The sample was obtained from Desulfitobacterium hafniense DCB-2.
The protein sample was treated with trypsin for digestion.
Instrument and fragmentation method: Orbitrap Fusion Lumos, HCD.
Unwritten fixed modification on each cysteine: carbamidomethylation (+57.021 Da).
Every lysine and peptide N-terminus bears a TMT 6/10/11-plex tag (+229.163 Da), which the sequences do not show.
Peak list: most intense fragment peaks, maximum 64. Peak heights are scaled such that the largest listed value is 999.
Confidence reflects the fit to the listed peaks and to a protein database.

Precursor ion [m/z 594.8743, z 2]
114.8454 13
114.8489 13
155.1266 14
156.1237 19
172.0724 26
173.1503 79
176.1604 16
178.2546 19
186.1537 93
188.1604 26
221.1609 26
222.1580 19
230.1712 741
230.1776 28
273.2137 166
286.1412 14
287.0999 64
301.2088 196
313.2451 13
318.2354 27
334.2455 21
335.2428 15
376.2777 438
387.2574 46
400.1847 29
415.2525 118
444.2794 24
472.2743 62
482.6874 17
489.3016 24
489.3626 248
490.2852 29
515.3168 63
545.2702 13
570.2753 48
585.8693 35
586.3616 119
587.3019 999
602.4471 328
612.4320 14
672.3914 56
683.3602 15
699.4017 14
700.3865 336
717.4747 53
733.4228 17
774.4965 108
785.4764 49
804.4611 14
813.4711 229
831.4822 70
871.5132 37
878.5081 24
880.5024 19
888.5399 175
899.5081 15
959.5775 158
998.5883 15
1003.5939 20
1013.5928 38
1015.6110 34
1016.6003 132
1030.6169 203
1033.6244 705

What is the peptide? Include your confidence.
ANGDIIK
Est. probability: 0.99

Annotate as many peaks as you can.
587.3019 (b4), 230.1712 (cleaved tag), 376.2777 (y1), 700.3865 (b5), 602.4471 (y3), 489.3626 (y2), 813.4711 (b6), 301.2088 (b1), 888.5399 (y6), 273.2137 (a1), 586.3616 (precursor-NH3++), 415.2525 (b2), 774.4965 (y5), 287.0999 (int. NGD), 472.2743 (b3), 672.3914 (a5), 717.4747 (y4), 785.4764 (a6), 570.2753 (b4-NH3), 387.2574 (a2), 871.5132 (y6-NH3), 585.8693 (precursor-H2O++), 400.1847 (int. NGDI), 172.0724 (int. NG), 444.2794 (a3), 683.3602 (b5-NH3), 286.1412 (int. GDI)

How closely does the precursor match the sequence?
The m/z should be 594.8713 in theory, so the error is +5.1 ppm.

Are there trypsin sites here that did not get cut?
It has none.